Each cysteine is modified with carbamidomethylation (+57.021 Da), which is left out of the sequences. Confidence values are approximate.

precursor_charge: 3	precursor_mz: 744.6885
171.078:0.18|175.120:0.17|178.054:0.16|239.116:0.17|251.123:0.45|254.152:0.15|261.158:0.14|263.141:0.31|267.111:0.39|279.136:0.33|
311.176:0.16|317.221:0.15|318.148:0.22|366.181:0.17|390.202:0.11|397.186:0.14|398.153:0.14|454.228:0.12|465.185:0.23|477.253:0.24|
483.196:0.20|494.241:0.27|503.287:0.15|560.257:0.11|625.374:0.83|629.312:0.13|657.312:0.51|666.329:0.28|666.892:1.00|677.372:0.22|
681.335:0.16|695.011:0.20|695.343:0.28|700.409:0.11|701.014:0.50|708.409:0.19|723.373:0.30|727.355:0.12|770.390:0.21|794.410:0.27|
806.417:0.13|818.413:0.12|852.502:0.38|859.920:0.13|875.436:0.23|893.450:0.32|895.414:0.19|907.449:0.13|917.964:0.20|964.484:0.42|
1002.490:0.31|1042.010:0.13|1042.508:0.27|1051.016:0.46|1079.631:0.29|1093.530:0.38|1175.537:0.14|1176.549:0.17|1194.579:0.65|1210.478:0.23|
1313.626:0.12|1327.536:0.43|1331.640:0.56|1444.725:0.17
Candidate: no peptide assigned
Measured neutral mass: 2231.044 Da

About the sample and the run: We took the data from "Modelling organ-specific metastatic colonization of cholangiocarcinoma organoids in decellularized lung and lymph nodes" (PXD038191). The sample originates from Homo sapiens. The sample: material: decellularized lung tissue. The proteins underwent trypsin digestion. Fragment spectra were generated by HCD and measured on Orbitrap Fusion Lumos.